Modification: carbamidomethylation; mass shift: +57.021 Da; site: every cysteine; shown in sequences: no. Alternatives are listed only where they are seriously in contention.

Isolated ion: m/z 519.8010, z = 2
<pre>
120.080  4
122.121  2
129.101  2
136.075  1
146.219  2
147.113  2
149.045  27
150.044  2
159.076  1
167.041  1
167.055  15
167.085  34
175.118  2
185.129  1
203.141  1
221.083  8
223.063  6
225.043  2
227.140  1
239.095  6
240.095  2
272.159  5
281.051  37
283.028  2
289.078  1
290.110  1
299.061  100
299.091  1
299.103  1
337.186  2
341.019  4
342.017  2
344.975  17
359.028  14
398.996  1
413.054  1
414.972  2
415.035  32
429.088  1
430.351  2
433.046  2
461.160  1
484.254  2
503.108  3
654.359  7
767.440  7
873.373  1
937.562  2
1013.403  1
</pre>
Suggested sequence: TGLLGIFW[Trp->Kynurenin]K 0.40
Observed mass: 1037.587 Da
Annotation: [(147.11, "y1"), (337.19, "y2"), (484.25, "y3"), (654.36, "y5"), (767.44, "y6"), (159.08, "b2"), (272.16, "b3"), (129.10, "y1-H2O"), (120.08, "imm. F")]

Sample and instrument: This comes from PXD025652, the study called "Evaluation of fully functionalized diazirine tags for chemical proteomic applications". Taxonomy: Homo sapiens. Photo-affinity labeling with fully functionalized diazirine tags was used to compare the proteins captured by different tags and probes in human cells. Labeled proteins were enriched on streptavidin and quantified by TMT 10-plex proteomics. Protease for the digest: trypsin. Instrument: Orbitrap Fusion Lumos, HCD.